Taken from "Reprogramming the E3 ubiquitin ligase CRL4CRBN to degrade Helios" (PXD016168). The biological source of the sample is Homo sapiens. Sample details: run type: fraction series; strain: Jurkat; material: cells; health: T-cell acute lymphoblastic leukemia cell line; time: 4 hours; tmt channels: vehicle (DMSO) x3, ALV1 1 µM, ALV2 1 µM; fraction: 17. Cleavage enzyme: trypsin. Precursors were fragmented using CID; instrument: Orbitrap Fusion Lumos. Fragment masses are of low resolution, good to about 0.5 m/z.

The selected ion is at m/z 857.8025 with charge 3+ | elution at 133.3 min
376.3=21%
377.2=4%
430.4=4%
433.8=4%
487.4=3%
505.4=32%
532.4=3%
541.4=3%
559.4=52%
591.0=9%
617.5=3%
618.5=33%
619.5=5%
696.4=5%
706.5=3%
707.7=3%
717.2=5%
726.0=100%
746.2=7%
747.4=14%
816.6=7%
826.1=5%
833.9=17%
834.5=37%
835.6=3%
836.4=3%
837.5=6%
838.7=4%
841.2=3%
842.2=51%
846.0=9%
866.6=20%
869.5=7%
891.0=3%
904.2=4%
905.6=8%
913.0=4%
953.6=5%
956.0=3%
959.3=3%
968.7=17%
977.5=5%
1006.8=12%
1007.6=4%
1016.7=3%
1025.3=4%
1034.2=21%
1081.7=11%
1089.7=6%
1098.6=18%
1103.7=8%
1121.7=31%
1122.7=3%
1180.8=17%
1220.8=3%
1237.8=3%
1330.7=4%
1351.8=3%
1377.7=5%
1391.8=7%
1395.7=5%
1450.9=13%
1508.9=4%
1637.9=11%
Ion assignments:
- y1, 376.3
- y2, 505.4
- y3, 618.5
- y4, 747.4
- y5, 834.5
- y6, 905.6
- y8, 1121.7
- y9, 1220.8
- y11, 1391.8
- y11(2+), 696.4
- y12(2+), 746.2
- b2, 430.4
- b3, 559.4
- b6, 866.6
- b7, 953.6
- b8, 1081.7
- b9, 1180.8
- b9(2+), 591.0
- b10, 1237.8
- b11, 1351.8
- b12, 1450.9
- b12(2+), 726.0
- b14(2+), 833.9
- b15(2+), 869.5
- b16(2+), 913.0
- b17(2+), 977.5
- b18(2+), 1034.2
- b19(2+), 1098.6
- y2-H2O, 487.4
- y5-H2O, 816.6
- y8-H2O, 1103.7
- b17-H2O(2+), 968.7
- b19-H2O(2+), 1089.7
- y7 or y17(2+), 1006.8
- y1 13C, 377.2
- y5 13C, 835.6
- y8 13C, 1122.7
Best match: (tmt)-TVEPPISQVGNVDTASELEK(tmt) (confident, 99%)
PTMs: a TMT 6/10/11-plex tag on the N-terminus and a TMT 6/10/11-plex tag on K20 | Chemical formula: C106[13C]8H189N25[15N]2O39 | Theoretical neutral mass: 2570.3845 Da | Mass error: +0.5 ppm | Share of listed intensity explained: 78% | Protein's organism: Homo sapiens | Order not shown by the fragments: T1-V2, P4-I6, D13-T14